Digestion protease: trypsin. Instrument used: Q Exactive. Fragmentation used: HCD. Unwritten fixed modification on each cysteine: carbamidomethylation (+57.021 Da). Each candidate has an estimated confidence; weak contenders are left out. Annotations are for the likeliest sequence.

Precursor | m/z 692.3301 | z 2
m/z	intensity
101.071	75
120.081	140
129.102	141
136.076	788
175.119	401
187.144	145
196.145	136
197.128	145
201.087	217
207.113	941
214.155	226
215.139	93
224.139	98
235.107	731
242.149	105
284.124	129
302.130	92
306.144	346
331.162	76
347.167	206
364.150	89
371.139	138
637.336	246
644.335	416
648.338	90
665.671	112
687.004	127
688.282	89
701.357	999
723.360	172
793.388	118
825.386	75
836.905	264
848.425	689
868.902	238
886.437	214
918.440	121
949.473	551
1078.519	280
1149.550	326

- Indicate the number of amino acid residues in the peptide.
  13 residues long.

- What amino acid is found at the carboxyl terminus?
  Arginine (R).

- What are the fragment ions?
  imm. F at 120.081, imm. Y at 136.076, y1 at 175.119, internal-AE at 201.087, a2 at 207.113, b2 at 235.107, b3 at 306.144, y3 at 347.167, internal-YAE at 364.150, y6 at 644.335, y7 at 701.357, y8 at 848.425, y9 at 949.473, y10 at 1078.519, y11 at 1149.550

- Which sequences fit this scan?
  AYAETFGPTVGDR, secure